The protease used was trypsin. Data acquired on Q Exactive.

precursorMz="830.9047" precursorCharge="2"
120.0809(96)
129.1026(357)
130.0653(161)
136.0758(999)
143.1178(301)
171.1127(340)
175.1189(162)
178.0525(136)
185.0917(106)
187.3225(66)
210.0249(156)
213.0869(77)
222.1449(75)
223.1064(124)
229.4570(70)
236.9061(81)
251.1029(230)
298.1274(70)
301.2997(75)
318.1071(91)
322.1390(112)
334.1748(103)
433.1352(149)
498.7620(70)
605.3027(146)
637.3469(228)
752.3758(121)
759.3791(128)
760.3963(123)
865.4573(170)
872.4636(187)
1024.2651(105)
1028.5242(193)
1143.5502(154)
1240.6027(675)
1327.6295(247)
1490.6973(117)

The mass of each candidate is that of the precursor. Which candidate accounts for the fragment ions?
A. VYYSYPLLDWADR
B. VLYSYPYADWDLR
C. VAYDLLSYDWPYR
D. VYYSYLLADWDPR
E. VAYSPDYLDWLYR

Select E (VAYSPDYLDWLYR). Compare the matched b and y ions: 1 for A, 1 for B, 5 for C, 1 for D and 11 for E.

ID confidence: 0.99
Ion assignments:
immonium Y 136.0758
a2 143.1178
b2 171.1127
y1 175.1189
internal SP 185.0917
internal PD 213.0869
internal YS-CO 223.1064
internal YS 251.1029
internal AYS 322.1390
b3 334.1748
y4 637.3469
y5 752.3758
y6 865.4573
y7 1028.5242
y8 1143.5502
y9 1240.6027
y10 1327.6295
y11 1490.6973